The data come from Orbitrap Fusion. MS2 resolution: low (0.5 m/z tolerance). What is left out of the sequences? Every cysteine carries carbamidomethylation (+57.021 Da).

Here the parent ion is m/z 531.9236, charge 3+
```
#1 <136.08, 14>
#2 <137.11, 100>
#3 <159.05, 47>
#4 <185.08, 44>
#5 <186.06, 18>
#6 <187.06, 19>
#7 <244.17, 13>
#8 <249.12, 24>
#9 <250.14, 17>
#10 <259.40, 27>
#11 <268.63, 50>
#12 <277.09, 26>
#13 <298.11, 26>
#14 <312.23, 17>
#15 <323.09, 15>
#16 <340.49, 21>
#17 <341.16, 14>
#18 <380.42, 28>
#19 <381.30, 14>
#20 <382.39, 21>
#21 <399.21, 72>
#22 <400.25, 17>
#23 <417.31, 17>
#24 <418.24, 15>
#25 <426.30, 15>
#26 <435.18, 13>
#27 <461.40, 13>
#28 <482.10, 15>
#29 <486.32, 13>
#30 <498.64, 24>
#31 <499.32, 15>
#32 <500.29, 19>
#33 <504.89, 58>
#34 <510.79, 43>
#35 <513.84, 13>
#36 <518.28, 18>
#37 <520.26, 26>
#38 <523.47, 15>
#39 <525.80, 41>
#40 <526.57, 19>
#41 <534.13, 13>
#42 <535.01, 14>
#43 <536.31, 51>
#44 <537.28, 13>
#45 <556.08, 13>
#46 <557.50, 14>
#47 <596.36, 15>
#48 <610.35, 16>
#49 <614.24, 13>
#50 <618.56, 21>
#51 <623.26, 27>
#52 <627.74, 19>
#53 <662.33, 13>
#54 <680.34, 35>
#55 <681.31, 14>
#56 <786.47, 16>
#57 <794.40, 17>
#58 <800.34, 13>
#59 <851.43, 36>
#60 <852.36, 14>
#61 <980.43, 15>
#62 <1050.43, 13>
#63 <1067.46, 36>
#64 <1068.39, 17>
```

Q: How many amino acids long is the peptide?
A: A total of 14 residues.

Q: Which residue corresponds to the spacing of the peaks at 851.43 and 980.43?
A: Gap 129.00: glutamate (E), residue mass 129.04.

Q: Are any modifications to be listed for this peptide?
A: Yes. Modification list: a heavy SILAC label on K1, oxidation on M3 and a heavy SILAC label on R14.

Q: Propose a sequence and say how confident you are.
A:
1. K(+8)GM(ox)WSEGNGSHTIR(+10): secure

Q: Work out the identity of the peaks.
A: 185.08 (y(1)), 298.11 (y(2)), 399.21 (y(3)), 536.31 (y(4)), 268.63 (y(4)++), 623.26 (y(5)), 312.23 (y(5)++), 680.34 (y(6)), 794.40 (y(7)), 851.43 (y(8)), 426.30 (y(8)++), 980.43 (y(9)), 1067.46 (y(10)), 534.13 (y(10)++), 627.74 (y(11)++), 341.16 (b(3)), 614.24 (b(5)), 800.34 (b(7)), 486.32 (b(9)++), 518.28 (y(4)-H2O), 662.33 (y(6)-H2O), 1050.43 (y(10)-NH3), 323.09 (b(3)-H2O), 159.05 (imm W), 400.25 (y(3) iso1), 537.28 (y(4) iso1), 681.31 (y(6) iso1), 852.36 (y(8) iso1), 1068.39 (y(10) iso1)

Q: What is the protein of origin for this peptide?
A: Staphylococcal nuclease domain-containing protein 1 (SND1, Q7KZF4), residues 161 to 174.

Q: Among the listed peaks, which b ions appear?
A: b3, b5, b7 and b9.

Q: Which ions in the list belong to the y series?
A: y1, y2, y3, y4, y5, y6, y7, y8, y9, y10 and y11.

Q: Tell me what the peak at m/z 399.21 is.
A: The ion y(3) gives the peak at m/z 399.21; it corresponds to the last 3 residues (TIR), charge 1+.